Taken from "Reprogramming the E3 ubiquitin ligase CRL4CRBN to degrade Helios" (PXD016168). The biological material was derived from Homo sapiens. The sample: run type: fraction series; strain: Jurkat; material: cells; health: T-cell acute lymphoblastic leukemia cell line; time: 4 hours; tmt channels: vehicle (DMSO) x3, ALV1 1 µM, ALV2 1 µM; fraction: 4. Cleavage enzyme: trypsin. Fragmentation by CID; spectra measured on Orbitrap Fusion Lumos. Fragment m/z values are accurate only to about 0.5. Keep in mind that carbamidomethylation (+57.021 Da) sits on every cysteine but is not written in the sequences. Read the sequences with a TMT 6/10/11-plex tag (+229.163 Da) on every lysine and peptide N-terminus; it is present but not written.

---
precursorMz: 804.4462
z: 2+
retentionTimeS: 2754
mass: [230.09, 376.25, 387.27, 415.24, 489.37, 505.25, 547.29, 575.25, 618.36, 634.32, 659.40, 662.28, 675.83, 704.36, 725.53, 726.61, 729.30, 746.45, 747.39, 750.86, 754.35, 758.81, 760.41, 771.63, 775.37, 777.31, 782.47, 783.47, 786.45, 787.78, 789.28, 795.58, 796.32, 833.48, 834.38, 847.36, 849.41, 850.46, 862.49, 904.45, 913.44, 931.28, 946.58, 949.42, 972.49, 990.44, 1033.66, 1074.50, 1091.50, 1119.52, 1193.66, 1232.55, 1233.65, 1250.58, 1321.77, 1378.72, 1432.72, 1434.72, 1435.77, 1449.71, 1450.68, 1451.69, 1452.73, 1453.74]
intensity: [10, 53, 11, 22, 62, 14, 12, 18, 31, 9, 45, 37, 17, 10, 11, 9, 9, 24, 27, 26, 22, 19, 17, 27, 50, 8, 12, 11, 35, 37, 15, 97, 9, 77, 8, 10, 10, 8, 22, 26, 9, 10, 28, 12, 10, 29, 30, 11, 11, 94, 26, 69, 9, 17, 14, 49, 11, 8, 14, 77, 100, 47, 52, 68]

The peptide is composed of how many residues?
10 residues in total.

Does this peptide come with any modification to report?
No, nothing to report.

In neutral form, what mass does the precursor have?
A neutral mass of 1606.878 Da follows from (m/z − 1.00728) × 2.

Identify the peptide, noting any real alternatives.
GQCSISQELK (confidence 0.99)

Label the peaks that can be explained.
y_1 +K at 376.25, y_2 +L at 489.37, y_3 +E at 618.36, y_4 +Q at 746.45, y_5 +S at 833.48, y_6 +I at 946.58, y_7 +S at 1033.66, y_8 +C at 1193.66, y_9 +Q at 1321.77, b_2 +GQ at 415.24, b_3 +C at 575.25, b_4 +S at 662.28, b_5 +I at 775.37, b_6 +S at 862.49, b_7 +Q at 990.44, b_8 +E at 1119.52, b_9 +L at 1232.55, b_7-18 at 972.49, a_2 at 387.27, a_3 at 547.29, a_4 at 634.32, a_5 at 747.39, a_8 at 1091.50, prec-18(2+) at 795.58, b_9+i at 1233.65

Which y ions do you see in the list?
y1, y2, y3, y4, y5, y6, y7, y8 and y9.

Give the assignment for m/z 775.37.
m/z 775.37: b_5, the first 5 residues (GQCSI), charge 1+.